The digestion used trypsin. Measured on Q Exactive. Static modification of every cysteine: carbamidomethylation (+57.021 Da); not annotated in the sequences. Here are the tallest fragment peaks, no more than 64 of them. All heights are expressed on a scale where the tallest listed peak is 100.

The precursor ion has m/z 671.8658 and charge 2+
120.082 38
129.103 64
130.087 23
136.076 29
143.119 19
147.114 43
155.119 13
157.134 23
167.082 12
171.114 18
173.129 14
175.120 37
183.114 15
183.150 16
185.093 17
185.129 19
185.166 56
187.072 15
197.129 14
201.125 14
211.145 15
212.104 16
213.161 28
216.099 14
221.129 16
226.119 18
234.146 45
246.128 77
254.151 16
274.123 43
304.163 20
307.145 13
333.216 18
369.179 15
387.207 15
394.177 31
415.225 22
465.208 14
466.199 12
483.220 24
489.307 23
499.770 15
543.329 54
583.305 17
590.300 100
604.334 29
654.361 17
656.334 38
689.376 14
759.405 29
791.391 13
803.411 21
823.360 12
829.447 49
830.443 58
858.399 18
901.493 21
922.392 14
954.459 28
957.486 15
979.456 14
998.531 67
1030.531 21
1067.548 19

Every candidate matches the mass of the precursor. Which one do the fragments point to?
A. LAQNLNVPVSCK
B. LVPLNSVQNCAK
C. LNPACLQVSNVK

LAQNLNVPVSCK, candidate A.

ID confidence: 0.99
Fragment assignments:
129.103: y1-18
130.087: y1-17
147.114: y1
157.134: a2
185.129: b2
307.145: y2
394.177: y3
590.300: y5
654.361: b6
803.411: y7
1030.531: y9